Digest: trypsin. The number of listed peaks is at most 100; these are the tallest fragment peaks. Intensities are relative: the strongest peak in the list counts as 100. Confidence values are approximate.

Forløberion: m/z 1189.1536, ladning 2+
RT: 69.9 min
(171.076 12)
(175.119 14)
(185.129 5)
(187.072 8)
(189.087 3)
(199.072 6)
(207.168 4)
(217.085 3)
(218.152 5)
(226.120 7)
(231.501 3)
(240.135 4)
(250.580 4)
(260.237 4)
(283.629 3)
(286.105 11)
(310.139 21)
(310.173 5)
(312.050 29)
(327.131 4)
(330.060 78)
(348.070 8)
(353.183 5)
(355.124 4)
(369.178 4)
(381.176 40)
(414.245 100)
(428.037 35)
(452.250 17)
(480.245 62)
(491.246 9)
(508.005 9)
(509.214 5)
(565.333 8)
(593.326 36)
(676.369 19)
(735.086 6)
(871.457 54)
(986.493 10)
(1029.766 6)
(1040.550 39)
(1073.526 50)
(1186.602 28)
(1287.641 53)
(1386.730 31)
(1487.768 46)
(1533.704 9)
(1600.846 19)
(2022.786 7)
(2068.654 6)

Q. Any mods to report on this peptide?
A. No modification to report.

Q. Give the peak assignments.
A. 175.119 [y1] | 414.245 [y4] | 871.457 [y9] | 986.493 [y10] | 1073.526 [y11] | 1186.602 [y12] | 1287.641 [y13] | 1386.730 [y14] | 1487.768 [y15] | 1600.846 [y16] | 1040.550 [y21(2+)] | 185.129 [b2] | 187.072 [int DA] | 240.135 [int APA] | 310.139 [int PPD] | 381.176 [int PPDA] | 480.245 [int PPDAV] | 593.326 [int PPDAVL]

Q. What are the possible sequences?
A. IALPPDAVLTVTLSDASLADAPAR (99%)

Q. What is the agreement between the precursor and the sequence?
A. Calculated m/z 1189.1523 implies an error of +1.1 ppm.

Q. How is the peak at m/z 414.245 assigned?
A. Ion: y4. m/z: 414.245. Corresponds to the last 4 residues (APAR), charge 1+.